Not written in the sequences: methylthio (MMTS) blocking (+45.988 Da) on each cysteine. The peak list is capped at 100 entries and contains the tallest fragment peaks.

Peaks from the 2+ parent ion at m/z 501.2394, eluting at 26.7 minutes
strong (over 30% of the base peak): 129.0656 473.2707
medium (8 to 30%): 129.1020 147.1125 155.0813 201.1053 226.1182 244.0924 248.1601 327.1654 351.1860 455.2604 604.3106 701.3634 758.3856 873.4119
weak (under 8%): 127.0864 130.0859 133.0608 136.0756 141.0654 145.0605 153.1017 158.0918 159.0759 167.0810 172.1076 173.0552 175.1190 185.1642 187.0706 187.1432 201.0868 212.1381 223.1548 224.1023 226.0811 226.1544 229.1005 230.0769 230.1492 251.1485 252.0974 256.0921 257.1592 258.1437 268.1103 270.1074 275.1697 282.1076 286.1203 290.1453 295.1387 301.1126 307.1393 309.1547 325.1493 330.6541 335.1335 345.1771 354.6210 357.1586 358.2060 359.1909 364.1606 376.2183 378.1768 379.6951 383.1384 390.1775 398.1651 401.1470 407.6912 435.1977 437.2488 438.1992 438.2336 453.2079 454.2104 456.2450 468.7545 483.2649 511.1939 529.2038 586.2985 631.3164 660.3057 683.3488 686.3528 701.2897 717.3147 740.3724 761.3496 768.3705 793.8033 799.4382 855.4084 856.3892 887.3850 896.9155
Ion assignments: 147.1125 (y1 +K), 248.1601 (y2 +T), 376.2183 (y3 +Q), 473.2707 (y4 +P), 604.3106 (y5 +M), 701.3634 (y6 +P), 351.1860 (y6^2), 758.3856 (y7 +G), 379.6951 (y7^2), 873.4119 (y8 +D), 129.0656 (b2 +GA), 244.0924 (b3 +D), 301.1126 (b4 +G), 398.1651 (b5 +P), 529.2038 (b6 +M), 129.1020 (y1-H2O), 130.0859 (y1-NH3), 230.1492 (y2-H2O), 358.2060 (y3-H2O), 359.1909 (y3-NH3), 455.2604 (y4-H2O), 456.2450 (y4-NH3), 586.2985 (y5-H2O), 683.3488 (y6-H2O), 740.3724 (y7-H2O), 855.4084 (y8-H2O), 856.3892 (y8-NH3), 226.0811 (b3-H2O), 511.1939 (b6-H2O), 127.0864 (GP-CO internal), 145.0605 (DG-CO internal), 155.0813 (GP internal), 159.0759 (AD-CO internal), 173.0552 (DG internal), 187.0706 (AD internal), 201.1053 (PM-CO internal), 226.1182 (PQ internal), 229.1005 (PM internal), 270.1074 (DGP internal), 286.1203 (GPM internal), 309.1547 (PQT-H2O internal), 327.1654 (PQT internal), 357.1586 (MPQ internal), 401.1470 (DGPM internal), 454.2104 (PMPQ internal)
Sequences that fit:
#1 GADGPMPQTK (0.99)
Modifications: none; Elemental formula: C41H68N12O15S; Monoisotopic mass: 1000.4648 Da; Precursor mass error: -0.5 ppm; Intensity explained: 77%; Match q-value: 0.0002; Observed mass: 1000.464 Da; Peptide ends: one end was not made by the enzyme; Stretches of unproven order: G1-A2

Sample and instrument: The specimen is from Marchantia polymorpha. Protease for the digest: trypsin. MS2 spectra: HCD, acquired on Orbitrap Exploris 480.